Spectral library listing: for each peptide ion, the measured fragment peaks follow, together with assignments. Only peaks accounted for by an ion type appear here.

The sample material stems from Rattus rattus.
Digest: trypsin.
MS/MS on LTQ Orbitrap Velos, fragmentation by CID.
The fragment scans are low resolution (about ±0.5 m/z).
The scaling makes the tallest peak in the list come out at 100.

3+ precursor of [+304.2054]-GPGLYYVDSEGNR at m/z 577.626
175.13;3 <y1>
289.24;5 <y2>
346.29;40 <y3>
362.33;6 <b1>
388.94;8 <y7^2>
396.93;27 <b5^2>
470.40;20 <y8^2>
475.29;19 <y4>
476.38;2 <y4 isotope>
478.40;68 <b6^2>
516.34;10 <b3>
517.40;2 <b3 isotope>
527.91;54 <b7^2>
544.35;5 <y5-H2O>
545.28;6 <y5-NH3>
551.87;11 <y9^2>
585.42;8 <b8^2>
629.27;79 <b9^2>
659.34;18 <y6-H2O>
660.33;20 <y6-NH3>
661.41;4 <y6-NH3 isotope>
677.34;100 <y6>
678.35;22 <y6 isotope>
684.34;16 <b10-H2O^2>
693.57;14 <b10^2>
758.44;8 <y7-H2O>
759.43;10 <y7-NH3>
760.38;2 <y7-NH3 isotope>
776.44;45 <y7>
777.43;14 <y7 isotope>
792.53;77 <b5>
793.52;22 <b5 isotope>
921.46;3 <y8-H2O>
922.48;4 <y8-NH3>
923.53;2 <y8-NH3 isotope>
939.49;16 <y8>
940.53;6 <y8 isotope>
955.54;45 <b6>
956.57;16 <b6 isotope>
1054.71;5 <b7>
1055.68;2 <b7 isotope>
1102.54;2 <y9>
1169.60;3 <b8>
1170.65;2 <b8 isotope>
Match confidence: 0.99

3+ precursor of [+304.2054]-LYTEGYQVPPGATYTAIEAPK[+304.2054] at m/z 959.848
418.37;3 <b1>
451.31;6 <y1>
530.48;2 <y2-H2O>
531.42;3 <y2-NH3>
548.38;43 <y2>
549.39;5 <y2 isotope>
619.40;14 <y3>
620.50;2 <y3 isotope>
730.51;4 <y4-H2O>
731.47;1 <y4-H2O isotope>
748.56;20 <y4>
749.53;5 <y4 isotope>
810.72;45 <y13^2>
861.58;14 <y5>
862.68;4 <y5 isotope>
923.15;3 <b14^2>
924.34;65 <y15^2>
932.68;5 <y6>
933.75;1 <y6 isotope>
1000.25;15 <b16-H2O^2>
1031.62;4 <b6>
1032.69;2 <b6 isotope>
1033.68;6 <y7>
1034.59;1 <y7 isotope>
1065.80;5 <b17^2>
1156.57;2 <b19-H2O^2>
1159.56;7 <b7>
1160.66;2 <b7 isotope>
1165.87;16 <b19^2>
1258.66;100 <b8>
1259.62;47 <b8 isotope>
1580.75;3 <b12>
1581.87;2 <b12 isotope>
1619.81;4 <y13>
1620.80;1 <y13 isotope>
Match confidence: 0.99